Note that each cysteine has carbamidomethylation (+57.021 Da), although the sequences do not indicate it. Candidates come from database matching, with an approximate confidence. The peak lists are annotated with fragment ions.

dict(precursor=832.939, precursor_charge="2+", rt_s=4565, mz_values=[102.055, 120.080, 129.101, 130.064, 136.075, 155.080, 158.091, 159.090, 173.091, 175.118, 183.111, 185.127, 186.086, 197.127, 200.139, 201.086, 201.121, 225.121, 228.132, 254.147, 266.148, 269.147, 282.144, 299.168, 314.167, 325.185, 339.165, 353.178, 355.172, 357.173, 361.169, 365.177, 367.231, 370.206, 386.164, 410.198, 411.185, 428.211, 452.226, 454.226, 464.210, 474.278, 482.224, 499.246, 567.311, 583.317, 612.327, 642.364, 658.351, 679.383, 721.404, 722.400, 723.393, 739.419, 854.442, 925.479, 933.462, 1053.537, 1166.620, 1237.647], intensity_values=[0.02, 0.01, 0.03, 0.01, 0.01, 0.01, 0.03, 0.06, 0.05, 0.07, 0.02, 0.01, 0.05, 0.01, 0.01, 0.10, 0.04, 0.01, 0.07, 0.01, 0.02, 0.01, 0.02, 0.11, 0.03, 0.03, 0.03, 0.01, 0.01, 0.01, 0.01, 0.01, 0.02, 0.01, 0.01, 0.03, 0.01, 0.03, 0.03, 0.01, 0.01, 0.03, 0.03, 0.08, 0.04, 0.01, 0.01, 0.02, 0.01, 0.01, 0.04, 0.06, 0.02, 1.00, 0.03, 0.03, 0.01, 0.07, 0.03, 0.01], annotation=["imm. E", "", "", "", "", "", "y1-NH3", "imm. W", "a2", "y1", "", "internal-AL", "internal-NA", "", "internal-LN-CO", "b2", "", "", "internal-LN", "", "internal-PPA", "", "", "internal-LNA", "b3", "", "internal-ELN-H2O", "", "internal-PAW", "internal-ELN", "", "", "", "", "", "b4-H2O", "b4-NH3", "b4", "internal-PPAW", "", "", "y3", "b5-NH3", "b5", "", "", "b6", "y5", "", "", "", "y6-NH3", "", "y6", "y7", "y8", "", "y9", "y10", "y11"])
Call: AELNALQADPPAWLR
How sure: firm, 99%
Share of listed intensity explained: 82%
Backbone bonds with an ion: 11 of 14
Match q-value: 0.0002
Measured neutral mass: 1663.863 Da
Stretches of unproven order: A1-E2, P11-A12, W13-L14

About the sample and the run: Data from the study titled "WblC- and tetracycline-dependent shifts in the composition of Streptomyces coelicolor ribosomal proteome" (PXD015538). Taxonomy: Streptomyces coelicolor A3(2). Sample details: strain: A3(2); material: 70S ribosome fraction; genotype: wild type; treatment: untreated. Protease used: trypsin. The mass spectrometer used was Q Exactive, with HCD as the fragmentation method.